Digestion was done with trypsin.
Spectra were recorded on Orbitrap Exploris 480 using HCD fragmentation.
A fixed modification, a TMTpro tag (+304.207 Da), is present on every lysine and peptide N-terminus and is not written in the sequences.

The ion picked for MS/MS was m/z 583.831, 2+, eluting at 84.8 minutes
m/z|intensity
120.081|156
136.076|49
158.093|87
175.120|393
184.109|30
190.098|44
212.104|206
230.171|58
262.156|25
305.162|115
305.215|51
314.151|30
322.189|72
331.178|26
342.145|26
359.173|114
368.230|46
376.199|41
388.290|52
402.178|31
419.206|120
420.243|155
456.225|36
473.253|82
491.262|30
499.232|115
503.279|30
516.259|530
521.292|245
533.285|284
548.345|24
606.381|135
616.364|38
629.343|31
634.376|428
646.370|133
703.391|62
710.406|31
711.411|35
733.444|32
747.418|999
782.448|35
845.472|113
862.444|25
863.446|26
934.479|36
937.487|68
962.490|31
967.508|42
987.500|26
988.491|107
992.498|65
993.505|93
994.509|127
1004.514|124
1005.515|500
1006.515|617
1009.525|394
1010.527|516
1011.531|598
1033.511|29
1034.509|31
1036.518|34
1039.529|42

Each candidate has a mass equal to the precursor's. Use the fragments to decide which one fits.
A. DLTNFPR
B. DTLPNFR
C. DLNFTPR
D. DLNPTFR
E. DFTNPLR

It is B, DTLPNFR.

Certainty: very likely
Fragment ions: 120.08 Imm-F, 158.09 y1-NH3, 175.12 y1, 184.11 int(PN-CO), 212.10 int(PN), 305.16 y2-NH3, 305.22 intact tag, 322.19 y2, 359.17 int(PNF), 419.21 y3-NH3, 420.24 b1, 503.28 b2-H2O, 516.26 y4-NH3, 521.29 b2, 533.29 y4, 606.38 a3, 616.36 b3-H2O, 629.34 y5-NH3, 634.38 b3, 646.37 y5, 747.42 y6, 845.47 b5